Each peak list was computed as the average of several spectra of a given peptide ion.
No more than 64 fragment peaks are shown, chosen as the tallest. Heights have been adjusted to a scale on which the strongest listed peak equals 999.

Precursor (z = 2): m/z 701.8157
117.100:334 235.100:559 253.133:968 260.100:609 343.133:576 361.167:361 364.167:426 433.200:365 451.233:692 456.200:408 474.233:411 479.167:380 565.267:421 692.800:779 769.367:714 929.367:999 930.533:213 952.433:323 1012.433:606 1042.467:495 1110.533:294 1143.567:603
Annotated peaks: 253.133 y2; 260.100 b2; 343.133 b3-H2O; 361.167 b3; 451.233 y4; 456.200 y8-H2O²⁺; 474.233 b4; 479.167 internal C[Carbamidomethyl]GFN; 565.267 y5; 692.800 parent-H2O²⁺; 769.367 y7; 929.367 y8; 952.433 b8; 1042.467 y9; 1143.567 y10
Match: VC[Carbamidomethyl]TLC[Carbamidomethyl]GFNPTPH, probability 0.99
Elemental formula: C60H91N17O18S2 | Calculated monoisotopic mass: 1401.6169 Da | Explained intensity: 76% | Bond coverage: 7 of 11 | Stretches of unproven order: V1-C2, G6-F7, P9-T10, P11-H12

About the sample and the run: Organism(s): Rattus norvegicus. For these spectra the fragmentation method was CID.